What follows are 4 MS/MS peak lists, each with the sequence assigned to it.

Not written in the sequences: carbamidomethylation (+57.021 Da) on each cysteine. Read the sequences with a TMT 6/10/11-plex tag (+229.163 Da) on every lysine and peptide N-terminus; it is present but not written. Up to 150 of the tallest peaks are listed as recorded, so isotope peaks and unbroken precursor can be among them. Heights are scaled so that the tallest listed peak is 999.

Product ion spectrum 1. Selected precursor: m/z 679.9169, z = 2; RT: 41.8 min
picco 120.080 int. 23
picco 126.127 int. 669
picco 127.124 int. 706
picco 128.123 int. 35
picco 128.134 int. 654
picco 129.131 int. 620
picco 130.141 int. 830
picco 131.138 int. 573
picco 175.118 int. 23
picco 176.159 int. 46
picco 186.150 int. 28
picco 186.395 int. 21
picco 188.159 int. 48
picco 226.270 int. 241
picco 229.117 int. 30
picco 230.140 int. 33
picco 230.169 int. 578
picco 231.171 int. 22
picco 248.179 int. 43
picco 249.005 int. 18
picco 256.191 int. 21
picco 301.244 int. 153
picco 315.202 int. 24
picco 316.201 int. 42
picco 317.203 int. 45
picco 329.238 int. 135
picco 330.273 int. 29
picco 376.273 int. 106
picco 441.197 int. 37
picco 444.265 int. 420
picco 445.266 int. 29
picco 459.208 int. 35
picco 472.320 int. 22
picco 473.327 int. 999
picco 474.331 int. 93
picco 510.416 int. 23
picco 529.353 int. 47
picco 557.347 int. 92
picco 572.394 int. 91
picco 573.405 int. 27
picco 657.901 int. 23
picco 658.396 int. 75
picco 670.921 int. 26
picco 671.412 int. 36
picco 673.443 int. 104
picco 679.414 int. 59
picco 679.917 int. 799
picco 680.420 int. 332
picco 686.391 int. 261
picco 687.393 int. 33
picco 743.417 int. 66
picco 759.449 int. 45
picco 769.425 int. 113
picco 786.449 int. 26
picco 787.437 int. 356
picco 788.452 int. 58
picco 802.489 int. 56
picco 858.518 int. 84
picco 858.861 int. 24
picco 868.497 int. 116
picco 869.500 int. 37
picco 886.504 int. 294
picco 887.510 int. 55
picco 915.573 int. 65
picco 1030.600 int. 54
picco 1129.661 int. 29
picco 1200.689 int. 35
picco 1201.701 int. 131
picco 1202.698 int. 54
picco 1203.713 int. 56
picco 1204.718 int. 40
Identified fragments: {"376.27": "y1", "473.33": "y2", "572.39": "y3", "673.44": "y4", "802.49": "y5", "915.57": "y6", "1030.60": "y7", "329.24": "b1", "444.27": "b2", "557.35": "b3", "686.39": "b4", "787.44": "b5", "886.50": "b6", "769.43": "b5-H2O", "868.50": "b6-H2O", "301.24": "a1", "529.35": "a3", "658.40": "a4", "670.92": "precursor-H2O++", "671.41": "precursor-NH3++", "679.92": "precursor++", "229.12": "int. DL", "459.21": "int. DLET", "230.17": "intact tag", "126.13": "reporter", "127.12": "reporter", "128.12": "reporter", "128.13": "reporter", "129.13": "reporter", "130.14": "reporter", "131.14": "reporter", "231.17": "intact tag isotope", "445.27": "b2 isotope", "474.33": "y2 isotope", "680.42": "precursor++ isotope", "687.39": "b4 isotope", "869.50": "b6-H2O isotope", "887.51": "b6 isotope"}
Peptide call: VDLETVPK
Reliability: very high, 99%

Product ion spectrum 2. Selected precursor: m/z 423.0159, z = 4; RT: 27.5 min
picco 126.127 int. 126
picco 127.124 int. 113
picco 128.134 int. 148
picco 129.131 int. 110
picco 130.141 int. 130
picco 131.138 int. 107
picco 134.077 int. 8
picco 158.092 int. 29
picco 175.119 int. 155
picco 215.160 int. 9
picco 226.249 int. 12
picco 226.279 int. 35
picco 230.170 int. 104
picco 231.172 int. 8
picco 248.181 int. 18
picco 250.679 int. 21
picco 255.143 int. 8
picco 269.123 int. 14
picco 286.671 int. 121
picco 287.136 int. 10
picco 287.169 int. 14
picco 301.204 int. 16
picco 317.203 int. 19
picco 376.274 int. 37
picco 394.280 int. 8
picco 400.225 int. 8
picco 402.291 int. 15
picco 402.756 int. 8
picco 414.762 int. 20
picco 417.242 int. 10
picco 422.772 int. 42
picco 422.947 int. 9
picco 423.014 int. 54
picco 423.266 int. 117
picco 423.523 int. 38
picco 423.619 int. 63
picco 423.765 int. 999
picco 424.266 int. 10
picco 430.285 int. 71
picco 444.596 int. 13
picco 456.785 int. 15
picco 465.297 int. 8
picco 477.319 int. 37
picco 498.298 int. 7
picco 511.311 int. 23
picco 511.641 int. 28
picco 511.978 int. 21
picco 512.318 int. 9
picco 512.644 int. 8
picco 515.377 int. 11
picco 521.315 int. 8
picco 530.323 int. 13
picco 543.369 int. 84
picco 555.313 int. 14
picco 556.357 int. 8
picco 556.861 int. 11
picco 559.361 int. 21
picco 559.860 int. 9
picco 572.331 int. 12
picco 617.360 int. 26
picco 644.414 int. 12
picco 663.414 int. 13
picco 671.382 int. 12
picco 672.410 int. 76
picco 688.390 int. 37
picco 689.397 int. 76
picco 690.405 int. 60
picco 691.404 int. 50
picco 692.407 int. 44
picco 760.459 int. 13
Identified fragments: {"376.27": "y1", "477.32": "y2", "663.41": "y3", "760.46": "y4", "559.36": "y5++", "572.33": "b3", "286.67": "b3++", "465.30": "b4++", "555.31": "b3-NH3", "456.79": "b4-NH3++", "423.01": "precursor++++", "230.17": "intact tag", "126.13": "reporter", "127.12": "reporter", "128.13": "reporter", "129.13": "reporter", "130.14": "reporter", "131.14": "reporter", "231.17": "intact tag isotope", "287.17": "b3++ isotope", "559.86": "y5++ isotope"}
Peptide call: RADKPWTK
Reliability: very high, 98%

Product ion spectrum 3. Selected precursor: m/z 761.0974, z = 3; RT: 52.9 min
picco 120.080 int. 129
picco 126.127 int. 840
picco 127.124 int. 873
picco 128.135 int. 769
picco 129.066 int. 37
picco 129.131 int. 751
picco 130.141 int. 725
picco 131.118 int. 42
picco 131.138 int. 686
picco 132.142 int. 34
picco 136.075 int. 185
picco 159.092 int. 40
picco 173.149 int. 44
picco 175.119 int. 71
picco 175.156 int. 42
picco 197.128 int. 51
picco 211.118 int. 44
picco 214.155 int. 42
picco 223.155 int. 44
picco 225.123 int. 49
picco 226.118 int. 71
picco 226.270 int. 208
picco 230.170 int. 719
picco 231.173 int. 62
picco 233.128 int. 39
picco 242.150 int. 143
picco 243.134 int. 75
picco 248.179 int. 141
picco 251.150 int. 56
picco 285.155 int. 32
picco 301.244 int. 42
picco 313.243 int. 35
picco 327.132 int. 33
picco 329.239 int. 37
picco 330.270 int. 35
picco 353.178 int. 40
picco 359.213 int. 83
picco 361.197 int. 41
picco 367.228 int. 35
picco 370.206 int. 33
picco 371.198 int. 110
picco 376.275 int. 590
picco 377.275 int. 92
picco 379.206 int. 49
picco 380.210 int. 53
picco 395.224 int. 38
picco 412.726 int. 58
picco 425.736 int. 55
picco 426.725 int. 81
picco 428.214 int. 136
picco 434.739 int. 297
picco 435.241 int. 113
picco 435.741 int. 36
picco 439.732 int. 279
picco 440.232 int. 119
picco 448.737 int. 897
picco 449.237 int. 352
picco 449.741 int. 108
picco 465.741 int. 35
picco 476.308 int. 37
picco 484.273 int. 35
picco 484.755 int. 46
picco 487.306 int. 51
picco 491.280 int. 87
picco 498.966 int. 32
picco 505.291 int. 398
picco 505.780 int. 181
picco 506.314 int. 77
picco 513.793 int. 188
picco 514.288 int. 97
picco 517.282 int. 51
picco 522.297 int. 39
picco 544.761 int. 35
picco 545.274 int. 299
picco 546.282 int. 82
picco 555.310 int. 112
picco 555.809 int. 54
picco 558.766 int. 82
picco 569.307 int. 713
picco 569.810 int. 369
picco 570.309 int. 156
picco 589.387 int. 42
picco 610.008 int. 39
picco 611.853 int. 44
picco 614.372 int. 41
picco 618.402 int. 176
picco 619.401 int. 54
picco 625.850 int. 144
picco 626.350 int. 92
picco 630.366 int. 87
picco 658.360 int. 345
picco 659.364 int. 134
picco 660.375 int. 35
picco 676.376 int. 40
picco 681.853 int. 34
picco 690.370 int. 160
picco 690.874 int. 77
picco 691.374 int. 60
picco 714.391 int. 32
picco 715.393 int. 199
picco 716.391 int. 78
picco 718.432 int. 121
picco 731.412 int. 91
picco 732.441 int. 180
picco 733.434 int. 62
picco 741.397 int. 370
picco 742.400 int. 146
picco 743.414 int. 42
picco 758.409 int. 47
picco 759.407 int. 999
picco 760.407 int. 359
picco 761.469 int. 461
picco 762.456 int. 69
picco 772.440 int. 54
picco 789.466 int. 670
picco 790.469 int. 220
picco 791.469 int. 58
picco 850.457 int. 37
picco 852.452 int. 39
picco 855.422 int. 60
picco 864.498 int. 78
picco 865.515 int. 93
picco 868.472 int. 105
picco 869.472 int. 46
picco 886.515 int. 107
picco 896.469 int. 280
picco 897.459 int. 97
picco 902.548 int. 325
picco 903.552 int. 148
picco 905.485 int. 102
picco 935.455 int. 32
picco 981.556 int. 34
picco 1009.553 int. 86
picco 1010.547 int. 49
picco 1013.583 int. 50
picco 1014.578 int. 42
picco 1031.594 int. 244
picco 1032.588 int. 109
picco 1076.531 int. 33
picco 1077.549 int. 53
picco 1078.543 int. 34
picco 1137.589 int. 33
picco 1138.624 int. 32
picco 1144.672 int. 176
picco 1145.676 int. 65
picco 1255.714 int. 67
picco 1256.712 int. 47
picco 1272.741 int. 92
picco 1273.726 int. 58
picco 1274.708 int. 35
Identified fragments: {"376.28": "y1", "618.40": "y3", "732.44": "y4", "789.47": "y5", "902.55": "y6", "1031.59": "y7", "1144.67": "y8", "1272.74": "y9", "359.21": "b1", "545.27": "b3", "658.36": "b4", "759.41": "b5", "896.47": "b6", "448.74": "b6++", "1009.55": "b7", "569.31": "b8++", "625.85": "b9++", "690.37": "b10++", "487.31": "y2-H2O", "772.44": "y5-NH3", "1013.58": "y7-H2O", "1255.71": "y9-NH3", "741.40": "b5-H2O", "439.73": "b6-H2O++", "681.85": "b10-NH3++", "517.28": "a3", "630.37": "a4", "731.41": "a5", "868.47": "a6", "981.56": "a7", "214.16": "int. LQ-CO", "223.16": "int. HL-CO", "225.12": "int. EI-H2O", "242.15": "int. LQ", "243.13": "int. EI", "251.15": "int. HL", "285.16": "int. IGN", "379.21": "int. HLQ", "484.27": "int. LQLE", "230.17": "intact tag", "126.13": "reporter", "127.12": "reporter", "128.14": "reporter", "129.13": "reporter", "130.14": "reporter", "131.14": "reporter", "132.14": "reporter isotope", "231.17": "intact tag isotope", "377.28": "y1 isotope", "440.23": "b6-H2O++ isotope", "449.24": "b6++ isotope", "449.74": "b6++ 2nd isotope", "546.28": "b3 isotope", "569.81": "b8++ isotope", "570.31": "b8++ 2nd isotope", "619.40": "y3 isotope", "626.35": "b9++ isotope", "659.36": "b4 isotope", "690.87": "b10++ isotope", "691.37": "b10++ 2nd isotope", "742.40": "b5-H2O isotope", "760.41": "b5 isotope", "790.47": "y5 isotope", "791.47": "y5 2nd isotope", "869.47": "a6 isotope", "903.55": "y6 isotope", "1145.68": "y8 isotope", "1256.71": "y9-NH3 isotope"}
Peptide call: EGEITHLQLEIGNLEK
Reliability: very high, 99%

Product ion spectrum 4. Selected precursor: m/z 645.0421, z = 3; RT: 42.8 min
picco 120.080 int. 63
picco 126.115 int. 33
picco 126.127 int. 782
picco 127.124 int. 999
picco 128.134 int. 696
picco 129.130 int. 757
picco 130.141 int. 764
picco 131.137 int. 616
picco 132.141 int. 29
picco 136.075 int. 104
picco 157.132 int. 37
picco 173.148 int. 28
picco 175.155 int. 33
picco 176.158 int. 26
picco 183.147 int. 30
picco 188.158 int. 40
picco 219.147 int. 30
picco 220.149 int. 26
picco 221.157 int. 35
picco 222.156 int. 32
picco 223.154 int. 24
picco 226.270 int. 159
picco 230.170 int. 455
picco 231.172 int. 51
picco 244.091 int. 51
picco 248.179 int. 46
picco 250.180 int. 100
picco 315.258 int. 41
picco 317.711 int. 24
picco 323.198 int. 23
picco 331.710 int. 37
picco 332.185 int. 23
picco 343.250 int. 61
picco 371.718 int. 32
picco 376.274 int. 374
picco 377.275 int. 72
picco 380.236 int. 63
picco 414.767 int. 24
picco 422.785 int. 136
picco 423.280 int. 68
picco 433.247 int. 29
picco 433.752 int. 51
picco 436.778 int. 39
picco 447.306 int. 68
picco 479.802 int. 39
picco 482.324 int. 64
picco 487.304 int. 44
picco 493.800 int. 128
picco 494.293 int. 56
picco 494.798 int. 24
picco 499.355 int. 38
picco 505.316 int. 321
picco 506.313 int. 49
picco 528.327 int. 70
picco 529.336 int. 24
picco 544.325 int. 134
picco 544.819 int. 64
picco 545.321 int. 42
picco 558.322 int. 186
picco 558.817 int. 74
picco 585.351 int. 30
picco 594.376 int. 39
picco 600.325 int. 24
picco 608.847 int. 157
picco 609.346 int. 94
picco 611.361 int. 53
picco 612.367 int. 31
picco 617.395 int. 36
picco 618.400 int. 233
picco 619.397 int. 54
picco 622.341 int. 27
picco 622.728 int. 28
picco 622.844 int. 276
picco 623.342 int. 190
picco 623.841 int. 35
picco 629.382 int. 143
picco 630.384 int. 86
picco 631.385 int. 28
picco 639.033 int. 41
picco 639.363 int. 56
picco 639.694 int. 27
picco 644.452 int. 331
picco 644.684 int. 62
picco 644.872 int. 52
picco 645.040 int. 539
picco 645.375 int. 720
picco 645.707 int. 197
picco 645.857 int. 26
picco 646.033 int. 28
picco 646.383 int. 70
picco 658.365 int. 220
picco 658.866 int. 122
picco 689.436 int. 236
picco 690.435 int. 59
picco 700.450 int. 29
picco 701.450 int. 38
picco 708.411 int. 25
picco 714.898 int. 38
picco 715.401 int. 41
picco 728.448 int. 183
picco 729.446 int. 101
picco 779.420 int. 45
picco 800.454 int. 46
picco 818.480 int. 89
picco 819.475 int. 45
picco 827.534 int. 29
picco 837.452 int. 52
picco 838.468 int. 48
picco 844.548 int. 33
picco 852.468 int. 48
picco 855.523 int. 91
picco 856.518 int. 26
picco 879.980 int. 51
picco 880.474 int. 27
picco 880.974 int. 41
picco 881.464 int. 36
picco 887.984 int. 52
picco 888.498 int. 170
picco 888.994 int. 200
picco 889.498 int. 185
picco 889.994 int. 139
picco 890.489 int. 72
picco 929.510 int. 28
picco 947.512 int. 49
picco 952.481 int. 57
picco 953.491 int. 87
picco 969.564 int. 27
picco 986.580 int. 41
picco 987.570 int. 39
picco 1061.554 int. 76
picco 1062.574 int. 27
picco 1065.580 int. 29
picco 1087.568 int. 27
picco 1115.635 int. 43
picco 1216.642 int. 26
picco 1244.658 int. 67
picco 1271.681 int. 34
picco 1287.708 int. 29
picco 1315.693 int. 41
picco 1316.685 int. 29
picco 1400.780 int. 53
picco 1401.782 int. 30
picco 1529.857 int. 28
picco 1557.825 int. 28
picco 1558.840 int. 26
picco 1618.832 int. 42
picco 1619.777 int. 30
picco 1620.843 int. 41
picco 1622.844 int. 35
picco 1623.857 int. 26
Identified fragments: {"376.27": "y1", "505.32": "y2", "618.40": "y3", "689.44": "y4", "818.48": "y5", "947.51": "y6", "1061.55": "y7", "1271.68": "y9", "343.25": "b1", "499.36": "b2", "250.18": "b2++", "331.71": "b3++", "380.24": "b4++", "436.78": "b5++", "986.58": "b6", "493.80": "b6++", "1115.64": "b7", "558.32": "b7++", "1244.66": "b8", "622.84": "b8++", "1315.69": "b9", "658.37": "b9++", "714.90": "b10++", "1557.83": "b11", "779.42": "b11++", "487.30": "y2-H2O", "800.45": "y5-H2O", "929.51": "y6-H2O", "482.32": "b2-NH3", "323.20": "b3-NH3++", "371.72": "b4-NH3++", "855.52": "b5-NH3", "969.56": "b6-NH3", "315.26": "a1", "639.03": "precursor-H2O+++", "639.36": "precursor-NH3+++", "645.04": "precursor+++", "244.09": "int. NE", "136.08": "imm Y", "230.17": "intact tag", "126.12": "reporter", "126.13": "reporter", "127.12": "reporter", "128.13": "reporter", "129.13": "reporter", "130.14": "reporter", "131.14": "reporter", "132.14": "reporter isotope", "231.17": "intact tag isotope", "377.28": "y1 isotope", "623.34": "b8++ isotope", "623.84": "b8++ 2nd isotope", "639.69": "precursor-NH3+++ isotope", "645.38": "precursor+++ isotope", "645.71": "precursor+++ 2nd isotope", "658.87": "b9++ isotope", "690.44": "y4 isotope", "715.40": "b10++ isotope", "1316.69": "b9 isotope", "1558.84": "b11 isotope"}
Peptide call: LRYPINEEALEK
Reliability: very high, 99%

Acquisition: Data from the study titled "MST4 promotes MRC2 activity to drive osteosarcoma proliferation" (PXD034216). Organism(s): Homo sapiens. Sample conditions: strain: SaOS-2; material: osteosarcoma cells; tmt mix: MST4 overexpression and empty vector control, three replicates each. The protein sample was treated with trypsin for digestion. Acquisition: HCD on Orbitrap Fusion.